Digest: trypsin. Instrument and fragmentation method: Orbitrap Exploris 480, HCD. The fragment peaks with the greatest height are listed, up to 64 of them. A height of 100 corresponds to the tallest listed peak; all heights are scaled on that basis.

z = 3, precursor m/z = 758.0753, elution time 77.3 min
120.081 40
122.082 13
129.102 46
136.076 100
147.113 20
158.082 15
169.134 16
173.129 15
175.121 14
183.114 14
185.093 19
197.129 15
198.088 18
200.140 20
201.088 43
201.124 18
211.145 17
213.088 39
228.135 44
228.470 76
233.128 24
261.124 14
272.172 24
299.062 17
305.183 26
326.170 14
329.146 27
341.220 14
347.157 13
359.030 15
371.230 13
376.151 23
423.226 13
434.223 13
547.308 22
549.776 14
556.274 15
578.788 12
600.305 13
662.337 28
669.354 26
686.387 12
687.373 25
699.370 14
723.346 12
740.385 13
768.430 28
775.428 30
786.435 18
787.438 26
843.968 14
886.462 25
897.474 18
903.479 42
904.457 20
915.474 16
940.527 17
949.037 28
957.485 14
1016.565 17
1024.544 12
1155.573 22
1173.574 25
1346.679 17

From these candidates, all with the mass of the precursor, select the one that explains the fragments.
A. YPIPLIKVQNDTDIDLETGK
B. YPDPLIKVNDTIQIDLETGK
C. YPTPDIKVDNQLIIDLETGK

The answer is B.

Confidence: confident
Peak annotations: 147.113 (y1), 305.183 (y3), 434.223 (y4), 547.308 (y5), 662.337 (y6), 775.428 (y7), 903.479 (y8), 1016.565 (y9), 1346.679 (y12), 843.968 (y15^2+), 949.037 (y17^2+), 261.124 (b2), 376.151 (b3), 699.370 (b6), 129.102 (y1-H2O), 886.462 (y8-NH3), 940.527 (y17-NH3^2+), 233.128 (a2), 326.170 (internal DPL), 329.146 (internal VND), 423.226 (internal PDPL), 136.076 (imm Y)